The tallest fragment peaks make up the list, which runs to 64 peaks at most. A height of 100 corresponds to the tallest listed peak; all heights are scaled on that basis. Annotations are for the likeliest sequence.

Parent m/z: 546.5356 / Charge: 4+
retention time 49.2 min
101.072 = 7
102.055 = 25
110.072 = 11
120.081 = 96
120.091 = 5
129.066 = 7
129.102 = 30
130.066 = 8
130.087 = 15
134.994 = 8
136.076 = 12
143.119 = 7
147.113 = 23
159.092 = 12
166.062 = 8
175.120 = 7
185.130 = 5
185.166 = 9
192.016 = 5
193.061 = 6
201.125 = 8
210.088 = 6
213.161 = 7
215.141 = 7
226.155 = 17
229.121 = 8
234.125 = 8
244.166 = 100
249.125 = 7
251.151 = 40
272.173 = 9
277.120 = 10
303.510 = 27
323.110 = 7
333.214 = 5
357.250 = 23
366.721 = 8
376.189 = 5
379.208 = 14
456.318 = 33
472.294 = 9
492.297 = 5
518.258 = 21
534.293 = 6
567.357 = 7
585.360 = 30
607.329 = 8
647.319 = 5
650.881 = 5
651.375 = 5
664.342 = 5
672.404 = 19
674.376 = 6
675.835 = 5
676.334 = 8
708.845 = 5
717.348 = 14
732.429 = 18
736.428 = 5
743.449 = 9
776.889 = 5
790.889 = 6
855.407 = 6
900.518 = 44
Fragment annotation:
147.113 y(1)
244.166 y(2)
357.250 y(3)
456.318 y(4)
585.360 y(5)
732.429 y(6)
366.721 y(6)++
251.151 b(2)
379.208 b(3)
492.297 b(4)
607.329 b(5)
647.319 b(10)++
675.835 b(11)++
129.102 y(1)-H2O
130.087 y(1)-NH3
226.155 y(2)-H2O
567.357 y(5)-H2O
717.348 b(12)-H2O++
790.889 b(13)-H2O++
855.407 b(14)-H2O++
185.166 VL-CO internal
201.125 LD-CO internal
213.161 VL internal
229.121 LD internal
249.125 TF internal
277.120 FE internal
376.189 FEV internal
101.072 immonium Q
102.055 immonium E
110.072 immonium H
120.081 immonium F
159.092 immonium W
676.334 b(11)++ M+1
Possible identities:
* LHQLDKWEQDGTFEVLPK 0.99
Mods: none
Formula: C100H151N25O30
Monoisotopic mass: 2182.1059 Da
Precursor mass error: +3.4 ppm
Matched intensity: 68%
Bonds covered: 12 of 17
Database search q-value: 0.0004

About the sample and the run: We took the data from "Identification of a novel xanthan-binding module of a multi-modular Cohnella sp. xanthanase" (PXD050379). This one is from Cohnella sp. The sample: strain: 56 VKM B-36720; genome: JAZDQE000000000; material: culture supernatant (secretome); extract: in-gel tryptic digest. Proteolysis was carried out with trypsin. Acquisition: HCD on Q Exactive HF.